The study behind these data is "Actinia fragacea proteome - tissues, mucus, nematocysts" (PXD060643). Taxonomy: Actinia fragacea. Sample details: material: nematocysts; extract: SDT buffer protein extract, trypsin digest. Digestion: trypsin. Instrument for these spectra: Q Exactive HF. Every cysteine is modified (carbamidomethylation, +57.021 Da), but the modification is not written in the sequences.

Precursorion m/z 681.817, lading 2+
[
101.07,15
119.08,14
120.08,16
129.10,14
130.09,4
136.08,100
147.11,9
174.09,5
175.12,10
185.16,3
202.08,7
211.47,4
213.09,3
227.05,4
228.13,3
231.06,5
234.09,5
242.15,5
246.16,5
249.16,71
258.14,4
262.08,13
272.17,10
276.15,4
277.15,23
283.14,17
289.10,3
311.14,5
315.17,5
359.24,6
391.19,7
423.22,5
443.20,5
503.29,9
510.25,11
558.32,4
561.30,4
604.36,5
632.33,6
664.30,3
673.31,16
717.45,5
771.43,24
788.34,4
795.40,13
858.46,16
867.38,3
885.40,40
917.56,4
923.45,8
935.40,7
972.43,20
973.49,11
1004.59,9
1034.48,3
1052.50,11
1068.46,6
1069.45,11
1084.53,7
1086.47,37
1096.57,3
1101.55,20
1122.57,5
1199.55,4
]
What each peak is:
- 147.11: y1 +K
- 276.15: y2 +E
- 423.22: y3 +F
- 510.25: y4 +S
- 673.31: y5 +Y
- 788.34: y6 +D
- 885.40: y7 +P
- 443.20: y7++
- 972.43: y8 +S
- 1086.47: y9 +N
- 1199.55: y10 +L
- 277.15: b2 +YL
- 391.19: b3 +N
- 129.10: y1-H2O
- 130.09: y1-NH3
- 258.14: y2-H2O
- 867.38: y7-H2O
- 1068.46: y9-H2O
- 249.16: a2
- 174.09: internal-NS-CO
- 202.08: internal-NS
- 213.09: internal-PD
- 228.13: internal-LN
- 315.17: internal-LNS
- 120.08: imm. F
- 136.08: imm. Y
Possible sequences:
#1 YLNSPDYSFEK (99%)
PTMs: none
Molecular formula: C63H87N13O21
Explained intensity: 58%
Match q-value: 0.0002
Protein match: Dynein heavy chain, cytoplasmic (LOC116299720, A0A6P8I8B9)
Location: 3365-3375